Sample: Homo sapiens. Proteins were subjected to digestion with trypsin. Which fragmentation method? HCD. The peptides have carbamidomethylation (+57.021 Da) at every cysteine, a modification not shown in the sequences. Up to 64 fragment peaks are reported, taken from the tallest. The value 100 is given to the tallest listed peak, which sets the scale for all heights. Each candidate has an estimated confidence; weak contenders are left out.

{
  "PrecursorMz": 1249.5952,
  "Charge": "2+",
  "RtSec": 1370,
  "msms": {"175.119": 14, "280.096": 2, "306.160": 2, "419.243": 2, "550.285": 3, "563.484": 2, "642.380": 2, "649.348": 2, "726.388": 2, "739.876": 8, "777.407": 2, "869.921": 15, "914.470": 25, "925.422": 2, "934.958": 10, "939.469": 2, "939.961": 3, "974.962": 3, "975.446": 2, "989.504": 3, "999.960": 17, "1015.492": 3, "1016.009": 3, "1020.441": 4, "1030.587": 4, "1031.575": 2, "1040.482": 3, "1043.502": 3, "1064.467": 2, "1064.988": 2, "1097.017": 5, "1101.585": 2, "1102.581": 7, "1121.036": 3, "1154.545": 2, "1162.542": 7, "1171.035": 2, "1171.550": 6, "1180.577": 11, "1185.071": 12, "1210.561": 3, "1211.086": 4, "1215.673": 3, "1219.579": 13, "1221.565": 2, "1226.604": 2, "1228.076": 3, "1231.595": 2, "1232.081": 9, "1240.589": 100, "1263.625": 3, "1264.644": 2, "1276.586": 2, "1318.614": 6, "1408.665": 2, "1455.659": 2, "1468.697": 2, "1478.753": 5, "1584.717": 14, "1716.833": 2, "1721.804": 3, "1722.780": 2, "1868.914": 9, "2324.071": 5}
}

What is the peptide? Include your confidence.
- EKLEMEMEAARHEHQVMLMR, probability 99%

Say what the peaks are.
m/z 175.12: y(1) +R
m/z 306.16: y(2) +M
m/z 419.24: y(3) +L
m/z 550.29: y(4) +M
m/z 649.35: y(5) +V
m/z 777.41: y(6) +Q
m/z 914.47: y(7) +H
m/z 1043.50: y(8) +E
m/z 1180.58: y(9) +H
m/z 1478.75: y(12) +AAR
m/z 739.88: y(12)^2+
m/z 869.92: y(14)^2+ +ME
m/z 999.96: y(16)^2+ +ME
m/z 1064.47: y(17)^2+ +E
m/z 1121.04: y(18)^2+ +L
m/z 1185.07: y(19)^2+ +K
m/z 1020.44: b(8)
m/z 1318.61: b(11) +AAR
m/z 1455.66: b(12) +H
m/z 1584.72: b(13) +E
m/z 1721.80: b(14) +H
m/z 925.42: b(15)^2+ +Q
m/z 974.96: b(16)^2+ +V
m/z 1040.48: b(17)^2+ +M
m/z 1097.02: b(18)^2+ +L
m/z 2324.07: b(19) +M
m/z 1162.54: b(19)^2+
m/z 1240.59: p-H2O^2+

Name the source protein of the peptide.
Non-POU domain-containing octamer-binding protein (NONO, Q15233), residues 294 to 313.

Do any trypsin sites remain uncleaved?
Yes: after K2 and R11 (2 in all).